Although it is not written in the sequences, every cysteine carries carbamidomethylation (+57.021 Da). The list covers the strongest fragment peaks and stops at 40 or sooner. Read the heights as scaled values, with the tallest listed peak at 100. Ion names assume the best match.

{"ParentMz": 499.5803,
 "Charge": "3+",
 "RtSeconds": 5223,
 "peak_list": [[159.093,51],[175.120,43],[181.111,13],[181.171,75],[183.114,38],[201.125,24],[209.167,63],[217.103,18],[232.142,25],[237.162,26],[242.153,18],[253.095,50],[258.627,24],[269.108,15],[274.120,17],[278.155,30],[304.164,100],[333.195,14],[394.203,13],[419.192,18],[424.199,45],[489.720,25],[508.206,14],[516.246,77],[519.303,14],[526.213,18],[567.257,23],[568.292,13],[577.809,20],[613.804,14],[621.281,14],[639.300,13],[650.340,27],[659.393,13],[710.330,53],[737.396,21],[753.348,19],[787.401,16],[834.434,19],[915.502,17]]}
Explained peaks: 278.155 y2, 519.303 y4, 650.340 y5, 787.401 y6, 394.203 y6(2+), 253.095 b2, 526.213 b4, 639.300 b5, 710.330 b6, 424.199 b7(2+), 489.720 b8(2+), 621.281 b5-H2O, 159.093 imm(W)
Proposed sequence: HDWSLAHMIQMK
Confidence in the match: high, 99%
Other possibilities: none in contention
Calculated mass: 1495.7064 Da; Bond coverage: 7 of 11; Source protein: Proteasome subunit beta (A0A8R2ALR6); Order not fixed by the main ion series: H1-D2, W3-S4, I9-Q10, M11-K12

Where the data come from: Organism of origin: Bombyx mori. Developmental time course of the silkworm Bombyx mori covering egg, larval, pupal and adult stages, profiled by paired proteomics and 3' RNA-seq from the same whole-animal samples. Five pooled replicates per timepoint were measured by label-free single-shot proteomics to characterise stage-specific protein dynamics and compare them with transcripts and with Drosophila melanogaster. Conditions of this sample: material: whole animal; time: egg, freshly laid (white); stage: egg. Cleaved with trypsin. Fragmentation was carried out by HCD, with Orbitrap Exploris 480 as the instrument.